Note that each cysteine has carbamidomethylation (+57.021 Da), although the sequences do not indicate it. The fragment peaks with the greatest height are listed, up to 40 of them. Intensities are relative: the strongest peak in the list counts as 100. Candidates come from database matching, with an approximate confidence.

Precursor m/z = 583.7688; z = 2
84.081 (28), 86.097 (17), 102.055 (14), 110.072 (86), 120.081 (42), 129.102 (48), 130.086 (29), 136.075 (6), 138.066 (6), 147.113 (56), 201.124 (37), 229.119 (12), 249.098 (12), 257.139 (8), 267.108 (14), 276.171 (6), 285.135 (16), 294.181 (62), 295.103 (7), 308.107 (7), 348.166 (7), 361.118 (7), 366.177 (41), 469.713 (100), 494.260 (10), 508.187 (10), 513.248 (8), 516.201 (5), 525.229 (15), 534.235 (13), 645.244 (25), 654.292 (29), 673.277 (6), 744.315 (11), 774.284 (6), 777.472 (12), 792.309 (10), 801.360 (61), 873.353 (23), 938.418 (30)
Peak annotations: 147.113: y1 +K; 294.181: y2 +F; 494.260: y4 +AE; 654.292: y5 +C; 801.360: y6 +F; 938.418: y7 +H; 469.713: y7++; 534.235: y8++ +E; 229.119: b2 +VE; 366.177: b3 +H; 513.248: b4 +F; 673.277: b5 +C; 744.315: b6 +A; 873.353: b7 +E; 129.102: y1-H2O; 130.086: y1-NH3; 276.171: y2-H2O; 525.229: y8-H2O++; 348.166: b3-H2O; 201.124: a2; 249.098: int EH-H2O; 257.139: int HF-CO; 267.108: int EH; 285.135: int HF; 308.107: int FC; 361.118: int CAE; 508.187: int FCAE; 516.201: int HFCA; 84.081: immonium K-NH3; 102.055: immonium E; 110.072: immonium H; 120.081: immonium F
Best candidate: VEHFCAEFK
Conf.: 0.99
Mods: only the fixed ones
Calculated mass: 1165.5226 Da
Explained intensity: 90%
Cleavages seen: 8 of 8
Taxon: Homo sapiens
Measured neutral mass: 1165.523 Da
Order not shown by the fragments: none

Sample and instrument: The sample was sourced from Homo sapiens. Sample conditions: run type: fraction series; strain: Hep3B; material: cells; health: hepatocellular carcinoma; method: Q Exactive, data-dependent LC-MS/MS; fraction: fraction 1. Acquired with HCD fragmentation.